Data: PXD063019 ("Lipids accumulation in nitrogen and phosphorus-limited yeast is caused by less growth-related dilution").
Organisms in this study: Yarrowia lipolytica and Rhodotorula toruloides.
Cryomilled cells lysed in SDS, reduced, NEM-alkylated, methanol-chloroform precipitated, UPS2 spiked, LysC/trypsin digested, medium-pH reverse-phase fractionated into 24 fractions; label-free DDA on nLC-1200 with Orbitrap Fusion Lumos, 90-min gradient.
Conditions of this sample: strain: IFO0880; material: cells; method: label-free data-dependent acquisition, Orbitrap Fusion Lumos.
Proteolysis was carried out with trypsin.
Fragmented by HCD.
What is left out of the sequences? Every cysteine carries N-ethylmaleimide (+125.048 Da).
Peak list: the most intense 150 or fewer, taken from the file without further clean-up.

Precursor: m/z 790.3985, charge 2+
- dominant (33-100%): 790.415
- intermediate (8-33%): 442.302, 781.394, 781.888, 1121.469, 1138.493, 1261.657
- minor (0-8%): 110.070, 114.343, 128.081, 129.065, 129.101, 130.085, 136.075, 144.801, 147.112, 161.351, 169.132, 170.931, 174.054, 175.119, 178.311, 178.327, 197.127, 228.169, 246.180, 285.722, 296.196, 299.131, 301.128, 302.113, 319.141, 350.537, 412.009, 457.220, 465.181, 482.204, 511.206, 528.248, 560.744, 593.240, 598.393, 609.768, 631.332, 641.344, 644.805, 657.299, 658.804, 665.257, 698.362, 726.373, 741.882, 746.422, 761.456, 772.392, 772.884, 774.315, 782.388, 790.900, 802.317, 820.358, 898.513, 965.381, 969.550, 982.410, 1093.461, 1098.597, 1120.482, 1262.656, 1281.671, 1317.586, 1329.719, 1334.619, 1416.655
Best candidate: QW(+3.99)YEAHYGVPVVK
Assignment confidence: 90%
Other contenders: nothing close
Chemical formula: C75H106N18O20
Calculated monoisotopic mass: 1578.7831 Da
Precursor error: -0.4 ppm
Share of listed intensity explained: 59%
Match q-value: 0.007
Stretches of unproven order: G8-V9, P10-V11
Peaks accounted for: immonium H = 110.070; y1-18 = 129.101; y1-17 = 130.085; immonium Y = 136.075; y1 = 147.112; int VP-28 = 169.132; int VP = 197.127; y2-18 = 228.169; y2 = 246.180; int VPV = 296.196; b2-18 = 301.128; b2-17 = 302.113; b2 = 319.141; y4 = 442.302; int HYGV = 457.220; b3-17 = 465.181; b3 = 482.204; b8-18^2 = 511.206; b9-18^2 = 560.744; b4-18 = 593.240; y6 = 598.393; b10-17^2 = 609.768; y11^2 = 631.332; b11-18^2 = 658.804; b5-17 = 665.257; y12^2 = 726.373; y7 = 761.456; parent-18^2 = 781.394; parent-17^2 = 781.888; parent-17^2 M+1 = 782.388; b6-17 = 802.317; y8 = 898.513; b7-17 = 965.381; y9 = 969.550; b7 = 982.410; y10 = 1098.597; b9-18 = 1120.482; b9-17 = 1121.469; b9 = 1138.493; y11 = 1261.657; y11 M+1 = 1262.656; b11-17 = 1317.586; b11 = 1334.619; b12-17 = 1416.655